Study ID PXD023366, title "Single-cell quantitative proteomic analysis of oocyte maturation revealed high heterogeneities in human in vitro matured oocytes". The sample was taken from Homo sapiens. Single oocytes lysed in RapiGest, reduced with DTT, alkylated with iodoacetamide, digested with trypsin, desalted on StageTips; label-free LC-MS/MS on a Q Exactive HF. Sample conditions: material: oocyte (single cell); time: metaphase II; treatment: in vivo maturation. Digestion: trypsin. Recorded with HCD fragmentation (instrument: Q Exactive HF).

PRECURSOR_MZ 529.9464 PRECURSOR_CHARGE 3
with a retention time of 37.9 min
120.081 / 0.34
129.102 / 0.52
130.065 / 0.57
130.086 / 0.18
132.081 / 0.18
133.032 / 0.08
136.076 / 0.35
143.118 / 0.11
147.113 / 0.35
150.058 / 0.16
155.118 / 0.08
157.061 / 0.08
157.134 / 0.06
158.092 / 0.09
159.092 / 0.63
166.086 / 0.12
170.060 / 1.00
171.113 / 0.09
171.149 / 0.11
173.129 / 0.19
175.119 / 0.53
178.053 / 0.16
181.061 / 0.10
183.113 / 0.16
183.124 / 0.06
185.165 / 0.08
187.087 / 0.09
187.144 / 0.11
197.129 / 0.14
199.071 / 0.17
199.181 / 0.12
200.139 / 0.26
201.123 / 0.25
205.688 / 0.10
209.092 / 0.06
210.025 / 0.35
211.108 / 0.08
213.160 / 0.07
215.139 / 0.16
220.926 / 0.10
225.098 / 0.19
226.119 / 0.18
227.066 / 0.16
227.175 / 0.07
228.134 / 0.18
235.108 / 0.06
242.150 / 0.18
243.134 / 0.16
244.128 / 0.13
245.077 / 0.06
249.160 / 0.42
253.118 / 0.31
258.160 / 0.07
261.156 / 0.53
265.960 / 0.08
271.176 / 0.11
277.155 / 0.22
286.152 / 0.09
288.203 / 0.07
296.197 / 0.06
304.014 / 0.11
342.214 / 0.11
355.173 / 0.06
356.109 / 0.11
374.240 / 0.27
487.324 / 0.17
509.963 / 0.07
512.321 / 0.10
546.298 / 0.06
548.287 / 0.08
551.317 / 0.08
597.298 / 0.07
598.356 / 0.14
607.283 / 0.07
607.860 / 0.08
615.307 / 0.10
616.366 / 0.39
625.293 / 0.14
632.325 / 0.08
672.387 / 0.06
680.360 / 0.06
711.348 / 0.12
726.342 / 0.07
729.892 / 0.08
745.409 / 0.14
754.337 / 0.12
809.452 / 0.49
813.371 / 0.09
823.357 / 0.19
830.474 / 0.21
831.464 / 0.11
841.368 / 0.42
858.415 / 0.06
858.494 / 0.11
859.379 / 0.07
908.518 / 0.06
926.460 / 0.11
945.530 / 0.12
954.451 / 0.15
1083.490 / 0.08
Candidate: EDELRESIEIINK (confident)
Modified residues: none
Theoretical neutral mass: 1586.8152 Da
Protein: Ornithine aminotransferase, mitochondrial (OAT, P04181)
Residues: 422-434
Species: Homo sapiens
Order taken from the database: E6-S7
Peaks accounted for:
129.102 → y1-H2O
130.086 → y1-NH3
147.113 → y1
227.066 → b2-H2O
244.128 → y2-NH3
245.077 → b2
261.156 → y2
356.109 → b3-H2O
374.240 → y3
487.324 → y4
551.317 → y9(2+)
598.356 → y5-H2O
607.860 → y10(2+)
616.366 → y5
625.293 → b5-H2O
729.892 → y12(2+)
754.337 → b6-H2O
841.368 → b7-H2O
859.379 → b7
945.530 → y8
954.451 → b8-H2O
1083.490 → b9-H2O